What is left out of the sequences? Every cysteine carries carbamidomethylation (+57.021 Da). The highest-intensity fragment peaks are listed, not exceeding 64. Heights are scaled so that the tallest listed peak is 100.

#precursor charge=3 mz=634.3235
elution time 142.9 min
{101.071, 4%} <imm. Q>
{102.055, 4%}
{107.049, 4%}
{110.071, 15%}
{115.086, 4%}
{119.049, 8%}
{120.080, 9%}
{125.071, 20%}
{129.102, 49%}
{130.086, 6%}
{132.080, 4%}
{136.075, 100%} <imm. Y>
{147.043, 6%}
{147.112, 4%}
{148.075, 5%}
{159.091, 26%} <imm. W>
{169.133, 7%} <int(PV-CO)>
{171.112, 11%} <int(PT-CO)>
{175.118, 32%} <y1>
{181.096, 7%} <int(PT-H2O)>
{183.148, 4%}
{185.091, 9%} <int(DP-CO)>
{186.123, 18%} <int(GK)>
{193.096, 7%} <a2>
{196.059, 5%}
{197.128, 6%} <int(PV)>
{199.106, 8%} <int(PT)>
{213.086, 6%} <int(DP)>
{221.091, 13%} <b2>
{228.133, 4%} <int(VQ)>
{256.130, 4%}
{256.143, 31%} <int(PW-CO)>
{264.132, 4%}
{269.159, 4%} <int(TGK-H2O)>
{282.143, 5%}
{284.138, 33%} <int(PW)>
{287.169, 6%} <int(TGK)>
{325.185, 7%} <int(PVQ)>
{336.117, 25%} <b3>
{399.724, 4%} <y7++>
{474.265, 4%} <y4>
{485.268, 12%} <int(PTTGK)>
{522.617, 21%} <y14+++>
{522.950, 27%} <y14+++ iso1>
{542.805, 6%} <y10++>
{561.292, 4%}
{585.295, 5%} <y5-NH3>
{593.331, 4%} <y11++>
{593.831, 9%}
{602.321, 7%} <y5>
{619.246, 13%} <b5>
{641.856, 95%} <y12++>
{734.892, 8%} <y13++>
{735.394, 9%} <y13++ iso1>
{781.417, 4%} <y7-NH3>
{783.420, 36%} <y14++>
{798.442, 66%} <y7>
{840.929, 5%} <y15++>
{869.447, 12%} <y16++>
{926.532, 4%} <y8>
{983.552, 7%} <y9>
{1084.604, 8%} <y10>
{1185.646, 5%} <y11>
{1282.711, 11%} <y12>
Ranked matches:
1. YGDPWPTTGKPVQALDR (confidence 99%)
Cleavages seen: 13 of 16
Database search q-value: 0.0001
Source protein: Bm2657 (Bm2657, A0A0H5S380)
Protein positions: 200-216
Precursor neutral mass: 1899.949 Da
Order taken from the database: P11-V12, A14-D16

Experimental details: Taxon: Brugia malayi. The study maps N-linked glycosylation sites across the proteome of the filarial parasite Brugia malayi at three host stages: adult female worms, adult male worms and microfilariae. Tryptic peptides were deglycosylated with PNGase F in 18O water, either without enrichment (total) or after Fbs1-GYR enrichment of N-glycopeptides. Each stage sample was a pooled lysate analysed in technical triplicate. The digesting enzyme was trypsin. Acquired on Q Exactive.